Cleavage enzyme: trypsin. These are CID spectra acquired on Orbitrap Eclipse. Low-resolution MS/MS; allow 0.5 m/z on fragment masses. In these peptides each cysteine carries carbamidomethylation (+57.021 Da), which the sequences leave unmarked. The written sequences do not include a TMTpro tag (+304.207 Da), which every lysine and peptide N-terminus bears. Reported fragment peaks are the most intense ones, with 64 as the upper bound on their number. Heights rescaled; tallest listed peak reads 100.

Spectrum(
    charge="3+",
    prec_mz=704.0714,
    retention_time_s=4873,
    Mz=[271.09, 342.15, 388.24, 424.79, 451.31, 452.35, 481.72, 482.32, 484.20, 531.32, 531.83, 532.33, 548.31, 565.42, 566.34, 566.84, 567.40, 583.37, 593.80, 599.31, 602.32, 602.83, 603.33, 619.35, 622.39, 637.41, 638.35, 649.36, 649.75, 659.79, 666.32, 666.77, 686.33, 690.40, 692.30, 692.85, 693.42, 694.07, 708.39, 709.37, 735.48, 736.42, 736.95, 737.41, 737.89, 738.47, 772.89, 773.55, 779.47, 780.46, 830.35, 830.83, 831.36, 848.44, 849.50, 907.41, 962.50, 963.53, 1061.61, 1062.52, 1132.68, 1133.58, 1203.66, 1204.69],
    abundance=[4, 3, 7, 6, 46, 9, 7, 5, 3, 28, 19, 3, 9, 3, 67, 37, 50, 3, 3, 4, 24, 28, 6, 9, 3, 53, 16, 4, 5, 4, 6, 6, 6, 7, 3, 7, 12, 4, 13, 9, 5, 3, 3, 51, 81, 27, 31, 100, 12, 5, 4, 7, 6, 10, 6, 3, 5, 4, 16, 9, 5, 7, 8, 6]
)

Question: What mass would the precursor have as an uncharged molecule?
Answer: Neutral mass: 2109.192 Da; formula: (m/z − 1.00728) × 3.

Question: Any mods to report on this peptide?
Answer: No reportable modification.

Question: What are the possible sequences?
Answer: STELINVAAQAAADK (99%)

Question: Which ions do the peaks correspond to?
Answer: 451.31 y1, 452.35 y1+i, 531.32 b7²⁺, 548.31 y2-H2O, 566.34 y2, 566.84 b8²⁺, 602.83 b9²⁺, 619.35 y3-H2O, 622.39 b3, 637.41 y3, 638.35 y3+i, 690.40 y4-H2O, 692.85 b11-H2O²⁺, 708.39 y4, 735.48 b4, 736.42 b4+i, 737.89 b12²⁺, 772.89 b13²⁺, 779.47 y5, 780.46 y5+i, 848.44 b5, 849.50 b5+i, 962.50 b6, 963.53 b6+i, 1061.61 b7, 1062.52 b7+i, 1132.68 b8, 1203.66 b9, 1204.69 b9+i

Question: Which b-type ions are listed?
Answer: b3, b4, b5, b6, b7, b8, b9, b12 and b13.

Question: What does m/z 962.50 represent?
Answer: You are looking at b6 at m/z 962.50, which corresponds to the first 6 residues (STELIN), charge 1+.

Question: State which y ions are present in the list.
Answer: y1, y2, y3, y4 and y5.